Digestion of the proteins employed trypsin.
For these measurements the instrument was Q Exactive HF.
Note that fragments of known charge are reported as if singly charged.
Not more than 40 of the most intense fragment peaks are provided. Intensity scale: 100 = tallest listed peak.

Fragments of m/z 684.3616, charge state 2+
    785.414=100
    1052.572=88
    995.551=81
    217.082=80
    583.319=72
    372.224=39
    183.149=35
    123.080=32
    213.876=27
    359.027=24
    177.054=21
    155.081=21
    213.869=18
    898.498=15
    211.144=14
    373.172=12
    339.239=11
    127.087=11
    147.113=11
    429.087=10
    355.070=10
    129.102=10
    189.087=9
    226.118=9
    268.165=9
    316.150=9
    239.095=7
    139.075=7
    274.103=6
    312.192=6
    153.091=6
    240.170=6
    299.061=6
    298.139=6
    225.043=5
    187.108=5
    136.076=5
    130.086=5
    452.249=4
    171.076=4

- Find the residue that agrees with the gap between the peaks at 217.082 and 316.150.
  The observed gap, 99.068, agrees with the residue mass of valine (V), 99.068.

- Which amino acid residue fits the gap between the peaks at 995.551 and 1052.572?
  The gap is 57.021, which matches glycine (G), residue mass 57.021.

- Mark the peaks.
  147.113 y1 +K | 372.224 y3 +PQ | 898.498 y8 | 995.551 y9 +P | 1052.572 y10 +G | 217.082 b2 +TD | 316.150 b3 +V | 373.172 b4 +G | 129.102 y1-H2O | 130.086 y1-NH3 | 298.139 b3-H2O | 189.087 a2 | 127.087 int. GP-CO | 155.081 int. GP | 183.149 int. PI-CO | 211.144 int. PI | 226.118 int. PQ | 268.165 int. GPI | 312.192 int. PIT

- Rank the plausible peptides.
  TDVGPITTPNPQK, probability 99%

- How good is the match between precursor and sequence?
  The expected m/z is 684.3619, making the error -0.4 ppm.

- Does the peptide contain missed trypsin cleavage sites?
  None were missed.

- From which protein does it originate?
  Slr0483 protein (slr0483, Q55176), residues 28 to 40.